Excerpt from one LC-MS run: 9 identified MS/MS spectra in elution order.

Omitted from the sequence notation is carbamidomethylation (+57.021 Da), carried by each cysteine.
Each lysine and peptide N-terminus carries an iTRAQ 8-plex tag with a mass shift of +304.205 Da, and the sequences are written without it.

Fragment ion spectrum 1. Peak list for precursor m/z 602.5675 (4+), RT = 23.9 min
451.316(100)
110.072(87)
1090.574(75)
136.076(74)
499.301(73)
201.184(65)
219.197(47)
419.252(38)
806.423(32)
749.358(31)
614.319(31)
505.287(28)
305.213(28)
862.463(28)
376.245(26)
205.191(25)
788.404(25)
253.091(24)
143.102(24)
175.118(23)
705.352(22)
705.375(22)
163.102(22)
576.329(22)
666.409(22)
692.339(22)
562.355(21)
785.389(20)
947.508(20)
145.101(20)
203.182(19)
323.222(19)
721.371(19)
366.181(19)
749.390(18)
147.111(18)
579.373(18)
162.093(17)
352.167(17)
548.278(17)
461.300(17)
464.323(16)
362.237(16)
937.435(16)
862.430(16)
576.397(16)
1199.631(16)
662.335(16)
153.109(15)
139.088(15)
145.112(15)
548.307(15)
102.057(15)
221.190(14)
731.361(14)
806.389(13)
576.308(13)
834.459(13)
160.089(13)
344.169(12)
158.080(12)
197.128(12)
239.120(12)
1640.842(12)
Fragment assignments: 451.316 (y1+ +K), 579.373 (y2+ +Q), 666.409 (y3+ +S), 419.252 (b1+ +N), 548.307 (b2+ +E), 692.339 (b4+ +GS), 862.463 (b6+ +GL), 1090.574 (b8+ +LD), 614.319 (b9++ +H), 785.389 (b12++ +VNE), 1640.842 (b13+ +A), 562.355 (y2-NH3+), 731.361 (b5-H2O+), 862.430 (b14-H2O++), 834.459 (a6+), 110.072 (immonium H), 305.213 (tag ion)
Hits:
1. NEGSGLLDHVNEATSQK, probability 99%
Modifications: only the fixed ones
Molecular formula: C87[13C]14H167N29[15N]2O36
Protein match: AIG1-type G domain-containing protein (GIMAP8, A0ABI8AA40)
Position in protein: 226-242

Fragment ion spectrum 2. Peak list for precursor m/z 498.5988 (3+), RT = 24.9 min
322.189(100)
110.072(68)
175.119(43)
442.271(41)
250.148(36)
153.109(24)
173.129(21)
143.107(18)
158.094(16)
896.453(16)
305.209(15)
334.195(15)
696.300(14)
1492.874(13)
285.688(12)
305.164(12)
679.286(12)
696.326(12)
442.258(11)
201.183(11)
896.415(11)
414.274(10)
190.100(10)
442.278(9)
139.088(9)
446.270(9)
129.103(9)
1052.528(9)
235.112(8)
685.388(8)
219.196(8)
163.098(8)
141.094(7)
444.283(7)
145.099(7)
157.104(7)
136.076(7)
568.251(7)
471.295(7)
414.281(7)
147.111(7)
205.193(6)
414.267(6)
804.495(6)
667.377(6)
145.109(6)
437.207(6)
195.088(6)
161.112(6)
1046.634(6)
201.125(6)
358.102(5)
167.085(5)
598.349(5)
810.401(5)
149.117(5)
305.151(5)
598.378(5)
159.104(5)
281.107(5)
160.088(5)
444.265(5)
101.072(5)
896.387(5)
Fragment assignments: 175.119 (y1+ +R), 322.189 (y2+ +F), 437.207 (y3+ +D), 568.251 (y4+ +M), 696.326 (y5+ +Q), 896.415 (y7+ +SI), 1052.528 (y9+ +GV), 442.271 (b1+ +H), 250.148 (b2++ +G), 685.388 (b4+ +VS), 158.094 (y1-NH3+), 305.164 (y2-NH3+), 679.286 (y5-NH3+), 667.377 (b4-H2O+), 334.195 (b4-H2O++), 414.274 (a1+), 471.295 (a2+), 101.072 (immonium Q), 110.072 (immonium H), 305.209 (tag ion)
Hits:
1. HGVSIQMDFR, probability 99%
Modifications: only the fixed ones
Molecular formula: C58[13C]7H104N19[15N]O18S
Protein match: Ring finger protein 213 (RNF213, A0ABI7Z923)
Position in protein: 1716-1725

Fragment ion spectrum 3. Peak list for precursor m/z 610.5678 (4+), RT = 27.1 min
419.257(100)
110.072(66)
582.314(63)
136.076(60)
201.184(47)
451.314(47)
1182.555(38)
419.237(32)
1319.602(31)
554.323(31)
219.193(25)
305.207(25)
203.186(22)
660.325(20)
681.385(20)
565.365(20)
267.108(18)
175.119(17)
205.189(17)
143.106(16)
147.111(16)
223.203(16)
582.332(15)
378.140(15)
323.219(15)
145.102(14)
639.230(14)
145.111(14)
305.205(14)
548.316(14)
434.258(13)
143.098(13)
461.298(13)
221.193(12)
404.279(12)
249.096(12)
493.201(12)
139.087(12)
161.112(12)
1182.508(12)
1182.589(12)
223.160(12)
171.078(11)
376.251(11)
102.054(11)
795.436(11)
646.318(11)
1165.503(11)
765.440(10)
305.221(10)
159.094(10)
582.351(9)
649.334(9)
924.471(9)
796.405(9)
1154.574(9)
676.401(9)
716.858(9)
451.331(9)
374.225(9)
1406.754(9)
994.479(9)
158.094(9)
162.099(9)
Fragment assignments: 451.314 (y1+ +K), 565.365 (y2+ +N), 765.440 (y4+ +AE), 419.257 (b1+ +N), 582.314 (b2+ +Y), 681.385 (b3+ +V), 795.436 (b4+ +N), 924.471 (b5+ +E), 1182.555 (b7+ +EE), 1319.602 (b8+ +H), 660.325 (b8++), 716.858 (b9++ +I), 676.401 (y3-H2O+), 374.225 (y4-H2O++), 554.323 (a2+), 249.096 (internal EH-H2O), 267.108 (internal EH), 102.054 (immonium E), 110.072 (immonium H), 136.076 (immonium Y)
Hits:
1. NYVNEEEHILEAENK, probability 99%
Modifications: only the fixed ones
Molecular formula: C92[13C]14H167N27[15N]2O36
Protein match: Dihydrouridine synthase 4 like (DUS4L, A0ABI7X7E3)
Position in protein: 405-419

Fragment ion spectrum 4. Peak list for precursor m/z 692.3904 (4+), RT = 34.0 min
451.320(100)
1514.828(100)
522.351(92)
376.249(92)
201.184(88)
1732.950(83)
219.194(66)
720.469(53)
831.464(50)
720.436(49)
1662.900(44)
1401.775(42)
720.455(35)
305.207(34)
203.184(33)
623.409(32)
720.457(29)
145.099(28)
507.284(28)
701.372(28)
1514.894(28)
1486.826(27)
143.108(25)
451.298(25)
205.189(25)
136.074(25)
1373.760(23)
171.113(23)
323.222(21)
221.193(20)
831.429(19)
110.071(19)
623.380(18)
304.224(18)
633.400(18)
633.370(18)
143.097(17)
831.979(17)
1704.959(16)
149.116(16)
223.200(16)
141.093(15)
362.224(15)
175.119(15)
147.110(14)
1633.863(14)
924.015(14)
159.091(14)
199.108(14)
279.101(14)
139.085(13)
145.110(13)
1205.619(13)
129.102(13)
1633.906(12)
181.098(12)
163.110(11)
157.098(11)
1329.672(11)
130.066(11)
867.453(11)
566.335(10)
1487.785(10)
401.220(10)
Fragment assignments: 451.320 (y1+ +K), 522.351 (y2+ +A), 623.409 (y3+ +T), 720.455 (y4+ +P), 376.249 (b1+ +A), 507.284 (b2+ +M), 1205.619 (b8+), 701.372 (b10++ +PV), 1514.828 (b11+ +I), 831.464 (b12++ +F), 1732.950 (b13+ +A), 1486.826 (a11+)
Hits:
1. AMADINERPVIFALSNPTAK, probability 99%
Modifications: only the fixed ones
Molecular formula: C109[13C]14H204N32[15N]2O35S
Protein match: Malic enzyme (ME2, A0ABI7XCF1)
Position in protein: 406-425

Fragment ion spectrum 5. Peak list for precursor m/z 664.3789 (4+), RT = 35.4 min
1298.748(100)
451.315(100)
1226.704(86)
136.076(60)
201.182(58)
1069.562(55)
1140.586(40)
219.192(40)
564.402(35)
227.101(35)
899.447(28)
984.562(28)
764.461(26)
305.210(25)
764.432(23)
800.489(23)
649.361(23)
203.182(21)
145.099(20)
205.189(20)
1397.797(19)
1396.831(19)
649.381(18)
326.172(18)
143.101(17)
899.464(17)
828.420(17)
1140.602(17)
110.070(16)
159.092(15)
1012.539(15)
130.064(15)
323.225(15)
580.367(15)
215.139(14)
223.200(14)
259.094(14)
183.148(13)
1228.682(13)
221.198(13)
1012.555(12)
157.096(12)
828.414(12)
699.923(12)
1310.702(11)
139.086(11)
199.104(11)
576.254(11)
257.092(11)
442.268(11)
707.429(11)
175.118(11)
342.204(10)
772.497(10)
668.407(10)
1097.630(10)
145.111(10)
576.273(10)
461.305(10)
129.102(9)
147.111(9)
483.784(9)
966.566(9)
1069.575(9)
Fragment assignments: 451.315 (y1+ +K), 564.402 (y2+ +L), 442.268 (b1+ +H), 828.414 (b5+), 899.447 (b6+ +A), 1012.539 (b7+ +L), 1069.562 (b8+ +G), 1140.602 (b9+ +A), 1310.702 (b11+ +IG), 326.172 (internal PEV), 342.204 (internal EVL), 110.070 (immonium H), 305.210 (tag ion)
Hits:
1. HEAGEALGAIGNPEVLEVLK, probability 90%
Modifications: only the fixed ones
Molecular formula: C104[13C]14H196N30[15N]2O36
Protein match: Deoxyhypusine hydroxylase (DOHH, A0ABI8APK6)
Position in protein: 117-136

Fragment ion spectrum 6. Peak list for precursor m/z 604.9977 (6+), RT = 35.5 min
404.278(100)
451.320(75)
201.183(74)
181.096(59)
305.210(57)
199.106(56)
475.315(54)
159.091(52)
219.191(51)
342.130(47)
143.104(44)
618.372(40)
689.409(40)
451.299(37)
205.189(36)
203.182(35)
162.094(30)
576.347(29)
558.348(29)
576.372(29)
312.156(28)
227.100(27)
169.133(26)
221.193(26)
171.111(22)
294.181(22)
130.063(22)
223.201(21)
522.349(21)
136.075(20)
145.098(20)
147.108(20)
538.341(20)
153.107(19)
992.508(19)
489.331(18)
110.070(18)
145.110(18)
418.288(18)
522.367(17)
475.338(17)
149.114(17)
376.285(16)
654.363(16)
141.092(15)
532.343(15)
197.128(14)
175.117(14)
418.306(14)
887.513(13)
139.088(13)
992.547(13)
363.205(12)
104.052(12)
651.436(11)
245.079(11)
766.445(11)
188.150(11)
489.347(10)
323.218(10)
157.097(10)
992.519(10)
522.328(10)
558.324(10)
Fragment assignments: 451.320 (y1+ +K), 522.349 (y2+ +A), 992.519 (y6+), 404.278 (b1+ +V), 475.315 (b2+ +A), 576.372 (b3+ +T), 887.513 (b6+ +PVD), 558.348 (b3-H2O+), 376.285 (a1+), 312.156 (internal PVD), 342.130 (internal PED), 104.052 (immonium M), 159.091 (immonium W), 305.210 (tag ion)
Hits:
1. VATPVDWKDGDSVMVLPTIPEDEAK, probability 90%
Modifications: only the fixed ones
Molecular formula: C141[13C]21H262N37[15N]3O50S
Protein match: Peroxiredoxin-6 (PRDX6, A0ABI7WE97)
Position in protein: 197-221

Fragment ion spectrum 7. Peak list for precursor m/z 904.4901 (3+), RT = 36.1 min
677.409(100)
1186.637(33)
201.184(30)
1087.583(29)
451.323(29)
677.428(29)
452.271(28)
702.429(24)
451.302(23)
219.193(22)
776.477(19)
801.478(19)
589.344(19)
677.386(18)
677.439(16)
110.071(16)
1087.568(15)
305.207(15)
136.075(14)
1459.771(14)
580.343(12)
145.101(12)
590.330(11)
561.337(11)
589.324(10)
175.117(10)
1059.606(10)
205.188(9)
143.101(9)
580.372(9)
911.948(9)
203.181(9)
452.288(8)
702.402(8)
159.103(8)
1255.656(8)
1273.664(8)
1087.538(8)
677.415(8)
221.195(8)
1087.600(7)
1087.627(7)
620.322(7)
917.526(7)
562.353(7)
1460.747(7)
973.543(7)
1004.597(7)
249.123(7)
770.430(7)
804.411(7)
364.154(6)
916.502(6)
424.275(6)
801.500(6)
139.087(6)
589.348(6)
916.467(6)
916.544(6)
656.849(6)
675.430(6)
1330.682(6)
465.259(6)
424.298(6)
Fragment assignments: 451.323 (y1+ +K), 580.372 (y2+ +E), 677.415 (y3+ +P), 776.477 (y4+ +V), 1004.597 (y6+ +DL), 452.288 (b1+ +F), 589.344 (b2+ +H), 702.429 (b3+ +L), 801.500 (b4+ +V), 916.502 (b5+ +D), 973.543 (b6+ +G), 1087.583 (b7+ +N), 1186.637 (b8+ +V), 1273.664 (b9+ +S), 1330.682 (b10+ +G), 1459.771 (b11+ +E), 911.948 (b14++ +FTD), 562.353 (y2-H2O+), 1087.627 (y7-H2O+), 804.411 (y12-NH3++), 1255.656 (b9-H2O+), 656.849 (b10-H2O++), 561.337 (a2+), 364.154 (internal FTD), 110.071 (immonium H)
Hits:
1. FHLVDGNVSGEFTDLVPEK, probability 99%
Modifications: only the fixed ones
Molecular formula: C109[13C]14H191N29[15N]2O37
Protein match: Activator of Hsp90 ATPase AHSA1-like N-terminal domain-containing protein (AHSA1, A0ABI7ZSU1)
Position in protein: 250-268

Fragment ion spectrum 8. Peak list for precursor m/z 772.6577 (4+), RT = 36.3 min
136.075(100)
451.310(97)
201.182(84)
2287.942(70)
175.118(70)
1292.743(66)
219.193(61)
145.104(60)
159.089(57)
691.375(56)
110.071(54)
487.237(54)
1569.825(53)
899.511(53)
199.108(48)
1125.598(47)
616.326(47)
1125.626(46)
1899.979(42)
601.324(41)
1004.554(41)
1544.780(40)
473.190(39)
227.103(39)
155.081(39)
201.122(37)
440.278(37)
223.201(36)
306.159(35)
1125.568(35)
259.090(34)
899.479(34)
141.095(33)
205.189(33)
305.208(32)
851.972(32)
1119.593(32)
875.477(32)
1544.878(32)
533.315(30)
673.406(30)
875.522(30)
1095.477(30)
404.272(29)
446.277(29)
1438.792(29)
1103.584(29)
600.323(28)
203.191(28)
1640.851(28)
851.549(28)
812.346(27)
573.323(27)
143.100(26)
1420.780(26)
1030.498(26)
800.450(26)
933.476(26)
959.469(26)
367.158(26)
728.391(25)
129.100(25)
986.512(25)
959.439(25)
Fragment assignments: 175.118 (y1+ +R), 446.277 (y4+ +LGT), 533.315 (y5+ +S), 691.375 (y7+ +SA), 875.477 (y9+ +AL), 1004.554 (y10+ +E), 1438.792 (b7+), 1569.825 (b8+ +M), 1899.979 (b11+ +SDQ), 986.512 (y10-H2O+), 1420.780 (b7-H2O+)
Hits:
1. KVEEQDTMSDQALEALSASLGTR, probability 90%
Modifications: only the fixed ones
Molecular formula: C115[13C]14H219N35[15N]2O47S
Protein match: Calpastatin (CAST, A0ABI7WUM1)
Position in protein: 364-386

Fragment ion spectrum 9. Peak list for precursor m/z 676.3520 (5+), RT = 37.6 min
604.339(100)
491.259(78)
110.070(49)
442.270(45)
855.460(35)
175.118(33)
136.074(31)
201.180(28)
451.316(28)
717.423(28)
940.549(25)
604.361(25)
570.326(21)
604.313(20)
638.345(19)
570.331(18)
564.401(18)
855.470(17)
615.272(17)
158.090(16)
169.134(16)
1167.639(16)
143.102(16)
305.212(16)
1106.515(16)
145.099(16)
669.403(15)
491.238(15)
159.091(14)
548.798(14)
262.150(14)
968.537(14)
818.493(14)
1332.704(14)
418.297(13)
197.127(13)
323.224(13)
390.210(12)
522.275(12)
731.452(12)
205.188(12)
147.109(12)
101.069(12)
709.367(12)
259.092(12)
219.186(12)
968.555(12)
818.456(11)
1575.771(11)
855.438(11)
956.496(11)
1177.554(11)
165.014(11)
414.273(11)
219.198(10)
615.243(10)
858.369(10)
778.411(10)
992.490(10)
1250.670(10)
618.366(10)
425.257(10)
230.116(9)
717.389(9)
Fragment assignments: 175.118 (y1+ +R), 262.150 (y2+ +S), 390.210 (y3+ +Q), 491.259 (y4+ +T), 604.339 (y5+ +L), 717.423 (y6+ +I), 442.270 (b1+ +H), 570.331 (b2+ +Q), 669.403 (b3+ +V), 855.460 (b5+ +EG), 968.555 (b6+ +L), 548.798 (b7++ +Q), 1167.639 (b8+ +A), 158.090 (y1-NH3+), 1250.670 (b9-H2O+), 414.273 (a1+), 940.549 (a6+), 110.070 (immonium H), 305.212 (tag ion)
Hits:
1. HQVEGLQATFSGVHSFQDLSSTILTQSR, probability 90%
Modifications: only the fixed ones
Molecular formula: C140[13C]7H233N42[15N]O48
Protein match: Perilipin (PLIN3, A0ABI8AS21)
Position in protein: 374-401

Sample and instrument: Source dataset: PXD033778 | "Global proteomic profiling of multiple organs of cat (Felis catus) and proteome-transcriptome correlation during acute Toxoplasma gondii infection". This sample is of Felis catus origin. Sample conditions: time: 7 days post-infection. Proteolytic enzyme: trypsin. Instrument = TripleTOF 5600.